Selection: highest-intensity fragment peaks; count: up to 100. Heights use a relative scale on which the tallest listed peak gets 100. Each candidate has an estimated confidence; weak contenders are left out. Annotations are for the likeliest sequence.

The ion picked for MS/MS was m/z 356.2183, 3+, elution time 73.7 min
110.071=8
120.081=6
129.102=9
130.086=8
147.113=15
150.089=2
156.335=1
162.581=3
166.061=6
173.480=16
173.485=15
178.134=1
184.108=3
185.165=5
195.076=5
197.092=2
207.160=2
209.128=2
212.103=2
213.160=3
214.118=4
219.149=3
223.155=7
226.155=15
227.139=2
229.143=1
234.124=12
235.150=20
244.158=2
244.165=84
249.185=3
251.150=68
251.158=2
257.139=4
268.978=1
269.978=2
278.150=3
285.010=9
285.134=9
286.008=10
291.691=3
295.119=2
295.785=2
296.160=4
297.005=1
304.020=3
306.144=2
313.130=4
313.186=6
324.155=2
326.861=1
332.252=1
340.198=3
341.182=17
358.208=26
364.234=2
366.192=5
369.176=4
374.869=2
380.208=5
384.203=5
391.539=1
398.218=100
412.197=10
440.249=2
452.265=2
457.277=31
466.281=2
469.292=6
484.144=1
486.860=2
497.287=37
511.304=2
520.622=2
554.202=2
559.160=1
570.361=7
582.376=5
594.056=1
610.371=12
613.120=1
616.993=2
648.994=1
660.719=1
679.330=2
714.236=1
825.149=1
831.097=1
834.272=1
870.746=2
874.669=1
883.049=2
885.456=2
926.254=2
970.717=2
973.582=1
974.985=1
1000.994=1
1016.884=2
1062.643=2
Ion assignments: y1 (147.113), y2 (244.165), y3 (358.208), y4 (457.277), y4²⁺ (229.143), y5 (570.361), b2 (251.150), b3 (398.218), b4 (497.287), b5 (610.371), y1-H2O (129.102), y1-NH3 (130.086), y2-H2O (226.155), y2-NH3 (227.139), y3-H2O (340.198), y3-NH3 (341.182), y4-NH3 (440.249), b3-H2O (380.208), a2 (223.155), a4 (469.292), a5 (582.376), internal NP-CO (184.108), internal VL-CO (185.165), internal NP (212.103), internal VL (213.160), internal VN (214.118), internal HF-CO (257.139), internal HF (285.134), internal HFV (384.203), immonium H (110.071), immonium F (120.081)
Proposed sequence: LHFVLVNPK
ID confidence: secure, 99%
Elemental formula: C52H83N13O11 | Theoretical neutral mass: 1065.6335 Da | Explained intensity: 70% | Cleavages seen: 7 of 8 | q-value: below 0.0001

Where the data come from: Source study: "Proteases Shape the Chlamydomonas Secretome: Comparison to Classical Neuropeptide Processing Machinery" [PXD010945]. The sample originates from Chlamydomonas reinhardtii. Soluble mating secretome separated by SDS-PAGE, gel slices in-gel digested with trypsin; nanoUPLC C18 reversed-phase, 3-35% acetonitrile gradient, Orbitrap Fusion DDA; Mascot search. Sample conditions: material: soluble secretome of mating gametes; extract: SDS-PAGE gel slice, tryptic digest. The enzyme used for digestion was trypsin. Instrument: Orbitrap Fusion (fragmentation by HCD).